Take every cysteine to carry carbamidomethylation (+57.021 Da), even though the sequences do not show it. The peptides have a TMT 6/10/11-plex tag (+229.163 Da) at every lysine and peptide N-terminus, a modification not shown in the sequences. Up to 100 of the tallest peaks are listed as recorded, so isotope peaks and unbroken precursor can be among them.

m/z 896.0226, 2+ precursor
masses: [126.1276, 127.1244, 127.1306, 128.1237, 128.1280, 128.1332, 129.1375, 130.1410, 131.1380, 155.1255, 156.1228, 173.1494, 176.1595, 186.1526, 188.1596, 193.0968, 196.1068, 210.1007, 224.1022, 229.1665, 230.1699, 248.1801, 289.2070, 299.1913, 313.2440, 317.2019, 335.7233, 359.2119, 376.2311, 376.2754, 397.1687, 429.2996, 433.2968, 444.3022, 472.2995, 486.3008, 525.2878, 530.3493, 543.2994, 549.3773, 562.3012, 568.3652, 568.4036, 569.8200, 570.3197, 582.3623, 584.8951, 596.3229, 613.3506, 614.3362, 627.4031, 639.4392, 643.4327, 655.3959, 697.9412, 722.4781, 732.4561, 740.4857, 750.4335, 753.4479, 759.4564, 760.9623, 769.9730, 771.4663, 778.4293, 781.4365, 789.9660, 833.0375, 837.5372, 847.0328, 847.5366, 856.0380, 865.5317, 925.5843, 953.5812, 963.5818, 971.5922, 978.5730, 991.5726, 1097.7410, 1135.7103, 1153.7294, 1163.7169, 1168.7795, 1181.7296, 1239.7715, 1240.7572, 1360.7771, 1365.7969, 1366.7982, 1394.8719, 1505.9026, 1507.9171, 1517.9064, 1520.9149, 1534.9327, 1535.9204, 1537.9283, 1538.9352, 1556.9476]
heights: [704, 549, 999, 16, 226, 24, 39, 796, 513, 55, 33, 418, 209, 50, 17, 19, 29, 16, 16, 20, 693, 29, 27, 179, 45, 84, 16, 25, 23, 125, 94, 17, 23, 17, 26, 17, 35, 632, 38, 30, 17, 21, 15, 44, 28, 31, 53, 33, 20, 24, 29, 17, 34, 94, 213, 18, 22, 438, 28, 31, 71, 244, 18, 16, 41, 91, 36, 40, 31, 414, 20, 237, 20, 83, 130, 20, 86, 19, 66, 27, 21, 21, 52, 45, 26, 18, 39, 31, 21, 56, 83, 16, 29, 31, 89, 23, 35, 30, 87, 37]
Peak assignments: 126.1276 reporter, 127.1244 reporter, 127.1306 reporter, 128.1237 reporter, 128.1280 reporter, 128.1332 reporter, 129.1375 reporter, 130.1410 reporter, 131.1380 reporter, 230.1699 tag ion, 376.2754 y1, 397.1687 b1, 433.2968 y2, 525.2878 b3-H3PO4, 530.3493 y3, 549.3773 y6^2, 568.4036 int KPL, 582.3623 b7-H3PO4^2, 584.8951 y7^2, 596.3229 b4-H3PO4, 639.4392 int AKPL, 643.4327 y4, 655.3959 int PEAK, 697.9412 y9^2, 740.4857 y5, 847.0328 p-H3PO4^2, 847.5366 p-H3PO4^2 13C, 865.5317 int PEAKPL, 953.5812 b5-H3PO4, 1097.7410 y6, 1163.7169 b7-H3PO4, 1168.7795 y7, 1394.8719 y9
Best match: S(ph)PEAKPLPGK, probability 99%
Modifications: phosphorylation on S1
Chemical formula: C70[13C]12H139N15[15N]3O23P
Calculated monoisotopic mass: 1790.0312 Da
Error: -0.3 ppm
Explained intensity: 68%
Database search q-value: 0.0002
Protein match: 28S rRNA (cytosine(4447)-C(5))-methyltransferase (NOP2, P46087)
Residues whose order the peaks leave open: P2-E3

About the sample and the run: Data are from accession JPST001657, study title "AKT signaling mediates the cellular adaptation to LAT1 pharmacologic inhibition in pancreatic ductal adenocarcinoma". Source species: Homo sapiens. The peptides result from digestion with trypsin. The instrument in this experiment was Q Exactive.